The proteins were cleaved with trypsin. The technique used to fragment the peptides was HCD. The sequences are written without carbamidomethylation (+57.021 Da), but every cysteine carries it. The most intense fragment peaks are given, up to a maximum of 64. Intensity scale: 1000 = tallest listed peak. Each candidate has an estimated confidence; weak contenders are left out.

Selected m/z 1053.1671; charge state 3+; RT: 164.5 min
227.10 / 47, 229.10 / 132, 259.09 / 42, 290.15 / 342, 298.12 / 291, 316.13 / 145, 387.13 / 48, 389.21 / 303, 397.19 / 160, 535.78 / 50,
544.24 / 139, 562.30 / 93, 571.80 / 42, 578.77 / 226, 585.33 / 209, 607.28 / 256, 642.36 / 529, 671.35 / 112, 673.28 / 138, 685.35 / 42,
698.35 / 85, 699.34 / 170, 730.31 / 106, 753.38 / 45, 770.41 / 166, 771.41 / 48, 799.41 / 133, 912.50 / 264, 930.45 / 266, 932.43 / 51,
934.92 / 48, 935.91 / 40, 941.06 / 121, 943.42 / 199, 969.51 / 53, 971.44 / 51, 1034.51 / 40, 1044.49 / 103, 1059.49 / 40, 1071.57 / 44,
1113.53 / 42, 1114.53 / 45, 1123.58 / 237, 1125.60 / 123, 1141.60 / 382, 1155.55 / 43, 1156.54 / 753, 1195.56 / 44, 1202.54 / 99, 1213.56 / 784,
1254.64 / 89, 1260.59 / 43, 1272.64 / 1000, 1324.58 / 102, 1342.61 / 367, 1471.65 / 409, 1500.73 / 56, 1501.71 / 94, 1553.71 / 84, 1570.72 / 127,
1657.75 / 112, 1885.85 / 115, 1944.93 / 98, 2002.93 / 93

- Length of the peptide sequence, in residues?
  A total of 29 residues.

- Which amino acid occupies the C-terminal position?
  Arginine [R].

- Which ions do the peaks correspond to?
  - 290.15: y2+
- 389.21: y3+
- 585.33: y5+
- 642.36: y6+
- 770.41: y7+
- 930.45: y8+
- 1059.49: y9+
- 1156.54: y10+
- 578.77: y10++
- 1213.56: y11+
- 607.28: y11++
- 1342.61: y12+
- 1471.65: y13+
- 1570.72: y14+
- 1657.75: y15+
- 1885.85: y17+
- 943.42: y17++
- 671.35: b6+
- 799.41: b7+
- 912.50: b8+
- 969.51: b9+
- 535.78: b10++
- 1141.60: b11+
- 1272.64: b12+
- 685.35: b13++
- 1500.73: b14+
- 1944.93: b18+
- 1114.53: b21++
- 753.38: y7-NH3+
- 1195.56: y11-H2O+
- 1324.58: y12-H2O+
- 1553.71: y14-NH3+
- 934.92: y17-NH3++
- 1123.58: b11-H2O+
- 562.30: b11-H2O++
- 1254.64: b12-H2O+
- 227.10: internal-PE
- 229.10: internal-MP
- 259.09: internal-EE
- 298.12: internal-PMS-H2O
- 316.13: internal-PMS
- 387.13: internal-PEC
- 544.24: internal-PMSVE
- 673.28: internal-PMSVEE

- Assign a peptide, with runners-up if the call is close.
  TSVVFHQLGTAMPMSVEEGPECQGPVVDR
Assignment confidence: confident, 99%
Lower-ranked matches: none in contention

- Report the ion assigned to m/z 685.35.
  The signal at m/z 685.35 is annotated b13++: the first 13 residues (TSVVFHQLGTAMP), charge 2+.

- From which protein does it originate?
  DNA-directed RNA polymerase I subunit RPA12 (POLR1H, Q9P1U0), residues 57 to 85.

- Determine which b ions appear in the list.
  b6, b7, b8, b9, b10, b11, b12, b13, b14, b18 and b21.